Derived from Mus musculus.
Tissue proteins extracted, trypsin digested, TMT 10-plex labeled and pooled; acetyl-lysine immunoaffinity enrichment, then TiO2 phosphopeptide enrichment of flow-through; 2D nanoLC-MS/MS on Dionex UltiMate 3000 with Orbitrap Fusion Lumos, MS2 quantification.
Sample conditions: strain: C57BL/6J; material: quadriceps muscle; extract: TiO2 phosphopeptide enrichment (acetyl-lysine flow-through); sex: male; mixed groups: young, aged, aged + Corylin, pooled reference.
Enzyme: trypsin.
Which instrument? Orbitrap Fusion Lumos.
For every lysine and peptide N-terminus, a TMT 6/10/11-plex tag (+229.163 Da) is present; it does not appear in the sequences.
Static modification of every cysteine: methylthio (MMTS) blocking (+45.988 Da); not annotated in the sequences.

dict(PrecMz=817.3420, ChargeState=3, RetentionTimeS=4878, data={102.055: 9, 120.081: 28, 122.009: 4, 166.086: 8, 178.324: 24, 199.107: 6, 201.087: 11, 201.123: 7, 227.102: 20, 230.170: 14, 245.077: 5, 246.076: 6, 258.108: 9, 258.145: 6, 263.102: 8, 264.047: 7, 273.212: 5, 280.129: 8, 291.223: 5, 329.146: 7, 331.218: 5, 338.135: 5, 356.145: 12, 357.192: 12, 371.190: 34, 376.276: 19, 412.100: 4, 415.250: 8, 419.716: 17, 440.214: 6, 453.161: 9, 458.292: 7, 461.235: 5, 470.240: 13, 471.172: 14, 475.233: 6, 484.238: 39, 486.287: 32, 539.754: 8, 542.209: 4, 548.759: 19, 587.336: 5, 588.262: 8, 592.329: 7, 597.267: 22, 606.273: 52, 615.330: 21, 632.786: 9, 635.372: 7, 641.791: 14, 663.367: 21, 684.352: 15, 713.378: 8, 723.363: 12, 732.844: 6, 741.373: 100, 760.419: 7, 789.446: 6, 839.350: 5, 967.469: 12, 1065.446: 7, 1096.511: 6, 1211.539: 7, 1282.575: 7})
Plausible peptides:
- AGGAES[+79.9663]GPEEDALSLGAEACNF (99%)
Mods: phosphorylation on S6
Molecular formula: C95[13C]4H154N24[15N]O41PS2
Precursor mass error: +1.0 ppm
Matched intensity: 49%
Backbone bonds with an ion: 7 of 21
Observed mass: 2449.004 Da
Termini: one end was not made by the enzyme
Assignments: 166.086 y1, 280.129 y2, 415.250 b3, 486.287 b4, 615.330 b5, 839.350 b7, 1065.446 b9, 263.102 y2-NH3, 412.100 y3-NH3, 684.352 b6-H3PO4, 741.373 b7-H3PO4, 967.469 b9-H3PO4, 1096.511 b10-H3PO4, 1211.539 b11-H3PO4, 1282.575 b12-H3PO4, 273.212 a1, 458.292 a4, 587.336 a5, 258.108 int GAE, 258.145 int SLG, 329.146 int GAEA, 338.135 int PEE-H2O, 356.145 int PEE, 371.190 int LGAE, 471.172 int PEED, 542.209 int PEEDA, 102.055 immonium E, 120.081 immonium F, 230.170 cleaved tag